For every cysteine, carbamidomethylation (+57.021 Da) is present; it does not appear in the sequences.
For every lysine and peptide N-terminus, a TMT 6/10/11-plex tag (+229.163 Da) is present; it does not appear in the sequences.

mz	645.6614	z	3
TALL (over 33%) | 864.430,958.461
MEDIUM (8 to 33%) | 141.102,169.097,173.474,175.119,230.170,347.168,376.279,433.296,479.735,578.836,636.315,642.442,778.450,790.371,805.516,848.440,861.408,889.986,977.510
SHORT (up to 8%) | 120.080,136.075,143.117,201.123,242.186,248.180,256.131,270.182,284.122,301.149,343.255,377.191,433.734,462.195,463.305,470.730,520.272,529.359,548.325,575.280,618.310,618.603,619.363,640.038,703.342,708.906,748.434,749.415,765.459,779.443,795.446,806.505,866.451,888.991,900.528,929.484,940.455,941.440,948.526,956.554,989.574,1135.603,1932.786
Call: W[Dioxidation]TSIDIPASQLDGDR
Est. probability: 85%
Mods: dioxidation on W1
Elemental formula: C80[13C]4H132N21[15N]O30
Mass error: +2.0 ppm
Share of listed intensity explained: 59%
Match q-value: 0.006
Taxon: Chlamydomonas reinhardtii
Measured neutral mass: 1933.962 Da
Order not fixed by the main ion series: W1-S3, I4-D5, G13-D14
Peak assignments: [(864.430, "b5"), (958.461, "y9"), (790.371, "y7"), (977.510, "b6"), (861.408, "y8"), (230.170, "cleaved tag"), (479.735, "y9^2"), (175.119, "y1"), (636.315, "b3"), (169.097, "int. PA"), (347.168, "y3"), (141.102, "int. PA-28"), (462.195, "y4"), (575.280, "y5"), (703.342, "y6"), (618.310, "b3-18"), (940.455, "y9-18"), (470.730, "y9-18^2"), (256.131, "int. PAS"), (941.440, "y9-17"), (201.123, "int. SI")]

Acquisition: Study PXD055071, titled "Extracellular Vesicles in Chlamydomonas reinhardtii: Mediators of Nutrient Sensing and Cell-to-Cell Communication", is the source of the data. Species sampled: Chlamydomonas reinhardtii. Experimental condition: material: extracellular vesicles from culture medium. The proteins were cleaved with trypsin. The mass spectrometer used was Orbitrap Fusion, with HCD as the fragmentation method.